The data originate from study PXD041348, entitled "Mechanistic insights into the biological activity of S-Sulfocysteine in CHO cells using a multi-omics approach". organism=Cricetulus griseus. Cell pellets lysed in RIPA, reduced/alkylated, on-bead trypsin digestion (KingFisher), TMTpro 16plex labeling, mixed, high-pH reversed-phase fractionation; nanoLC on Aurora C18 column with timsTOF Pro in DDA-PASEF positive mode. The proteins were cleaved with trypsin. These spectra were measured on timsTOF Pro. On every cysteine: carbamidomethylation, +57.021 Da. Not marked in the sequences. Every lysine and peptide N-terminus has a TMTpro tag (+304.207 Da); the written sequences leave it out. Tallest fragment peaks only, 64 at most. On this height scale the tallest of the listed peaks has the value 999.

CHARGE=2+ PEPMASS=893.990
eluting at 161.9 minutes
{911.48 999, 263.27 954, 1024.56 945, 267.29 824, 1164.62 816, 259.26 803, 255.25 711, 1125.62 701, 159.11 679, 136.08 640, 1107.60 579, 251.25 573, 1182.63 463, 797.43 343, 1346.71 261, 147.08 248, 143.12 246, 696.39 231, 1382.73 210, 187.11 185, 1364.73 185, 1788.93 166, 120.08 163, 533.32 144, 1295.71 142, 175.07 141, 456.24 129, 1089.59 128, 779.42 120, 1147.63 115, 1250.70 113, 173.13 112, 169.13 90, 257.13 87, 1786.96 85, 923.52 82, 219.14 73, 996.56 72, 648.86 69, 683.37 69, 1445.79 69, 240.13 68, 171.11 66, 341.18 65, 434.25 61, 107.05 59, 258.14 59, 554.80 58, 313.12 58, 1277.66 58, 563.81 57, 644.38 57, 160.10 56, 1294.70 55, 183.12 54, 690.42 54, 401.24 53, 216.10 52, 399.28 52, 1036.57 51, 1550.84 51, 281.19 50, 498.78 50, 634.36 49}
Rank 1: IDYTNLTGISVSSL [99%]
Mods: only the fixed ones; Chemical formula: C73[13C]7H132N16[15N]2O27; Monoisotopic mass: 1785.9685 Da; Explained intensity: 53%; Cleavages seen: 9 of 13; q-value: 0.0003; Protein: Unconventional myosin-Ic (Myo1c, A0A8C2M4C8); Taxon: Cricetulus griseus; Stretches of unproven order: I1-D2, S10-S12, S13-L14
Peak labels: 219.14 (y2) | 533.32 (b2) | 696.39 (b3) | 797.43 (b4) | 911.48 (b5) | 1024.56 (b6) | 1125.62 (b7) | 1182.63 (b8) | 1295.71 (b9) | 779.42 (b4-H2O) | 1107.60 (b7-H2O) | 1164.62 (b8-H2O) | 1364.73 (b10-H2O) | 1550.84 (b12-H2O) | 996.56 (a6) | 1786.96 (parent) | 147.08 (internal SS-CO) | 159.11 (internal SV-CO) | 175.07 (internal SS) | 187.11 (internal SV) | 240.13 (internal GIS-H2O) | 258.14 (internal GIS) | 136.08 (Y immonium)